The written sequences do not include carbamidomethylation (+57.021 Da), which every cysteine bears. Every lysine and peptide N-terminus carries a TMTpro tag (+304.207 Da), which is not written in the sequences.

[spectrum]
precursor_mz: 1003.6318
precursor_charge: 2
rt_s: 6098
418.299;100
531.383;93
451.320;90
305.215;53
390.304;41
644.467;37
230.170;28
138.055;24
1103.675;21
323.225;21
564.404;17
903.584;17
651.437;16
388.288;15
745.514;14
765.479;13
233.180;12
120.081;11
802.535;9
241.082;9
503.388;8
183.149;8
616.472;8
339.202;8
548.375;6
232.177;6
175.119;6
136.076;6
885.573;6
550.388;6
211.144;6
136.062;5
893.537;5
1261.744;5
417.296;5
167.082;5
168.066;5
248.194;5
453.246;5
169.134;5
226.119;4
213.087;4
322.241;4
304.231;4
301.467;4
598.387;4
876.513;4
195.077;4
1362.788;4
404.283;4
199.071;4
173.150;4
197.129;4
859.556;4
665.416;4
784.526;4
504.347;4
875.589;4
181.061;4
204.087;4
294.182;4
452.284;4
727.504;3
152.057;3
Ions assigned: 183.15 -> PL-CO internal; 211.14 -> PL internal; 305.22 -> whole tag; 339.20 -> PLQ internal; 390.30 -> a1+; 418.30 -> b1+; 451.32 -> y1+; 453.25 -> PLQN internal; 503.39 -> a2+; 531.38 -> b2+; 564.40 -> y2+; 616.47 -> a3+; 644.47 -> b3+; 651.44 -> y3+; 727.50 -> b4-H2O+; 745.51 -> b4+; 765.48 -> y4+; 784.53 -> b5-H2O+; 802.54 -> b5+; 875.59 -> a6+; 876.51 -> y5-NH3+; 885.57 -> b6-H2O+; 893.54 -> y5+; 903.58 -> b6+; 1103.68 -> y7+; 1261.74 -> y9+; 1362.79 -> y10+
Peptide call: LLITGTPLQNSLK (high, 99%)
Monoisotopic mass: 2005.2433 Da
Precursor error: +2.9 ppm
Matched intensity: 70%
Backbone bonds with an ion: 11 of 12
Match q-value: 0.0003

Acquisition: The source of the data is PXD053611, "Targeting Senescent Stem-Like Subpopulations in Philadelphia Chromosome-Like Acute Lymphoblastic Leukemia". Organism(s): Mus musculus. Conditions of this sample: run type: fraction series; material: leukemia cells from xenograft; health: CRLF2-rearranged Ph-like B-cell acute lymphoblastic leukemia; treatment: ruxolitinib in vivo; extract: TiO2 phosphopeptide enrichment; mixed channels: ruxolitinib 0, 3, 7, 28, 56 days in two xenograft models; fraction: 20. enzyme=trypsin. Fragmentation: HCD; instrument: Q Exactive HF.